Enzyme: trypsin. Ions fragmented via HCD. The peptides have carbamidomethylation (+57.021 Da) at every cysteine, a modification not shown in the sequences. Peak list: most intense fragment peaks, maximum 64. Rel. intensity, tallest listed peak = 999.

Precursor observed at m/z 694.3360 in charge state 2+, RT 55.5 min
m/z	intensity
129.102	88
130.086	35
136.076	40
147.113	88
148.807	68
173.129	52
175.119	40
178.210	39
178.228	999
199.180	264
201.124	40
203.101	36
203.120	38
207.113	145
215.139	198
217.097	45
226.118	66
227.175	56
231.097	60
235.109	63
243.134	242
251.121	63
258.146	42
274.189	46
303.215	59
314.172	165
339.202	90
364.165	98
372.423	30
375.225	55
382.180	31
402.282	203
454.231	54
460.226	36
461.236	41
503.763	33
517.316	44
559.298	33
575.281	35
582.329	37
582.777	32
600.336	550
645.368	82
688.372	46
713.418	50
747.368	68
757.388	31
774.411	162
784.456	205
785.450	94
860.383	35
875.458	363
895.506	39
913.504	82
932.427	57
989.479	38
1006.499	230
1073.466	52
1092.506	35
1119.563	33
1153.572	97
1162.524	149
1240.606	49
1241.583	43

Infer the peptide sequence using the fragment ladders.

The precursor at m/z 694.3360, charge 2+, has a neutral mass of 1386.657 Da.

From the C-terminus, the y series, with water plus one proton (19.018) as its origin:
y1 147.113: +128.095 = K
y2 303.215: +156.102 = R
y3 402.282: +99.067 = V
y4 517.316: +115.034 = D
y5 645.368: +128.052 = Q
y6 774.411: +129.043 = E
y7 875.458: +101.047 = T
y8 1006.499: +131.041 = M
y9 1153.572: +147.073 = F
y10 1240.606: +87.034 = S
Beyond the last y ion, up to the whole peptide (MH+): 147.06 = F

We read the b series from the N-terminus, starting from a proton (1.007):
b2 235.109: +234.102 = maybe A + Y, or F + S, or H + P; order not shown
b3 382.180: +147.071 = F
b 1241.583: +859.403 = a gap that this step does not resolve
Last b -> MH+ - H2O (whole peptide): 128.07 = K

The peptide assignment is FSFMTEQDVRK, for which the calculated mass is 1386.660 Da.

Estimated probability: 0.99
Identified fragments:
- y1-H2O, 129.102
- y1-NH3, 130.086
- y1, 147.113
- a2, 207.113
- b2-H2O, 217.097
- b2, 235.109
- y2, 303.215
- b3-H2O, 364.165
- b3, 382.180
- y3, 402.282
- y4, 517.316
- y5, 645.368
- y6-NH3, 757.388
- y6, 774.411
- y7, 875.458
- y8-NH3, 989.479
- y8, 1006.499
- y9, 1153.572
- y10, 1240.606
- b10, 1241.583